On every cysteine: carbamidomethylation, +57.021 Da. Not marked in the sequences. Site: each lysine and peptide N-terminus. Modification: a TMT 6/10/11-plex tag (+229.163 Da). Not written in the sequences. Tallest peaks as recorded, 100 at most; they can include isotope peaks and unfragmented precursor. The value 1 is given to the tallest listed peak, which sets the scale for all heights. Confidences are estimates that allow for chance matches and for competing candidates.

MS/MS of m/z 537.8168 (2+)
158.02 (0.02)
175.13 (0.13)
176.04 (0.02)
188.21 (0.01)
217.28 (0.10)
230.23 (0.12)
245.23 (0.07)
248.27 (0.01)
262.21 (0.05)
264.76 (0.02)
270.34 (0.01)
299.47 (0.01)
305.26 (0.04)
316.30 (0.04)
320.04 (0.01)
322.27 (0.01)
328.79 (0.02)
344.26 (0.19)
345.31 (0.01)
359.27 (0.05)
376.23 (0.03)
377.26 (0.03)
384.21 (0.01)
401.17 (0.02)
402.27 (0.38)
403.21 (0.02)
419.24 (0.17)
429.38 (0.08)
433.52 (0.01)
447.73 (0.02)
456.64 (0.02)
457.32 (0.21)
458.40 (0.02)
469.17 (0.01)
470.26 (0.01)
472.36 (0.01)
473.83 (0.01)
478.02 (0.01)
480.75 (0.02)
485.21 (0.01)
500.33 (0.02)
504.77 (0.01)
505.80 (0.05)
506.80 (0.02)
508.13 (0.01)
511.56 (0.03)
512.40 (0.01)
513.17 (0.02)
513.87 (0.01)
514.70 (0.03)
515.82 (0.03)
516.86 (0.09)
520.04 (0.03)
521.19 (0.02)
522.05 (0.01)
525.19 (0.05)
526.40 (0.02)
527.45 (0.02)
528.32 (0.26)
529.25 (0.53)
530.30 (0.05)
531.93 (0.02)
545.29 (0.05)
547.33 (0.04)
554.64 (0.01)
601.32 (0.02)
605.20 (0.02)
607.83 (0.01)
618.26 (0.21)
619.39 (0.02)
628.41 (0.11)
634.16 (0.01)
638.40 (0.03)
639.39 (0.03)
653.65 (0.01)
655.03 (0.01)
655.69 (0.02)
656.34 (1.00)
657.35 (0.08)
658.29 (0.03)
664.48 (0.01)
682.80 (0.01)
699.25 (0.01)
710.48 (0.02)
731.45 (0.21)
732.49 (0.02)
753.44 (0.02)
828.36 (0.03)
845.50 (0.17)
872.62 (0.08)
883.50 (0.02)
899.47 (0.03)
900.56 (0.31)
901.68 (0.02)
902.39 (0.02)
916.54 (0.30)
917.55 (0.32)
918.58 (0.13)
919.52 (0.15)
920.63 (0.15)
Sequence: NLAQPFR (0.99)
PTMs: only the fixed ones
Theoretical neutral mass: 1073.6185 Da
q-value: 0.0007
Source protein: Uncharacterized protein (PAPYR_6715, A0ABQ8UEH8)
Protein positions: 184-190
Taxon: Paratrimastix pyriformis
Precursor neutral mass: 1073.619 Da
Order not shown by the fragments: none
Peak assignments:
mz,ion
175.13,y_1
419.24,y_3
547.33,y_4
618.26,y_5
731.45,y_6
344.26,b_1
457.32,b_2
528.32,b_3
656.34,b_4
753.44,b_5
900.56,b_6
305.26,y_2-NH3
402.27,y_3-NH3
638.40,b_4-H2O
316.30,a_1
429.38,a_2
500.33,a_3
628.41,a_4
403.21,y_3-NH3 isotope
458.40,b_2 isotope
619.39,y_5 isotope
657.35,b_4 isotope
732.49,y_6 isotope
901.68,b_6 isotope

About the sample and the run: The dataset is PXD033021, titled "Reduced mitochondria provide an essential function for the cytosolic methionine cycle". Source organism: Paratrimastix pyriformis. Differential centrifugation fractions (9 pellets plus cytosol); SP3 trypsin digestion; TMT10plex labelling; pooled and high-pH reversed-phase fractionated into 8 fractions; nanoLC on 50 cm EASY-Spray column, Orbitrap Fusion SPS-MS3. The sample: material: cells; tmt channels: differential centrifugation subcellular fractions (LOPIT). Digestion was done with trypsin. How were the spectra acquired? On Orbitrap Fusion, using CID. Fragment tolerance: 0.5 m/z.